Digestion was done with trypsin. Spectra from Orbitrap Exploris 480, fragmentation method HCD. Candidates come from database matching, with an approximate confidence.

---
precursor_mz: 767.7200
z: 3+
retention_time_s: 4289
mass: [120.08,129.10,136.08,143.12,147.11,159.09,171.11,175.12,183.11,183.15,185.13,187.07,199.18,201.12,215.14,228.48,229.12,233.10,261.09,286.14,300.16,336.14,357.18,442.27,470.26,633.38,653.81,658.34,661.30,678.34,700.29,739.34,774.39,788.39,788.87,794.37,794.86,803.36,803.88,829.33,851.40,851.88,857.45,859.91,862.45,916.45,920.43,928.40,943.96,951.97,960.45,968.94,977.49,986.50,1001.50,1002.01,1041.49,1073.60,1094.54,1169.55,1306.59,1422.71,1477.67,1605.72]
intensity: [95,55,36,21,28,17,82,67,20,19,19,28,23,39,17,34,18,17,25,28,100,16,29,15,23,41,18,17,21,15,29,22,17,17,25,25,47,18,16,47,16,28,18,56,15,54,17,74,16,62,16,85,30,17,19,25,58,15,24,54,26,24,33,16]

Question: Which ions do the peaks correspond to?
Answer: imm. Y 136.08 | a2+ 143.12 | b2+ 171.11 | y1+ 175.12 | internal-AL 185.13 | internal-GE 187.07 | internal-EV-CO 201.12 | internal-EV 229.12 | internal-EM-CO 233.10 | internal-EM 261.09 | internal-GEV 286.14 | b3+ 300.16 | internal-GEVA 357.18 | a5+ 442.27 | b5+ 470.26 | y10++ 653.81 | y5+ 700.29 | y12++ 739.34 | y13-H2O++ 794.37 | y13-NH3++ 794.86 | y13++ 803.36 | y6+ 829.33 | y14-NH3++ 851.40 | y14++ 859.91 | y15++ 916.45 | y7+ 928.40 | y16++ 951.97 | y17++ 1001.50 | y17++ isotope 1002.01 | y8+ 1041.49 | y19++ 1094.54 | y9+ 1169.55 | y10+ 1306.59 | y12+ 1477.67 | y13+ 1605.72

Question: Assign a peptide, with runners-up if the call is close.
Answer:
#1 LGEVALLQGNHQIVEMCYQR [secure]

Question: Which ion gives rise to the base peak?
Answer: That's b3+ at m/z 300.16, in other words the first 3 residues (LGE), charge 1+.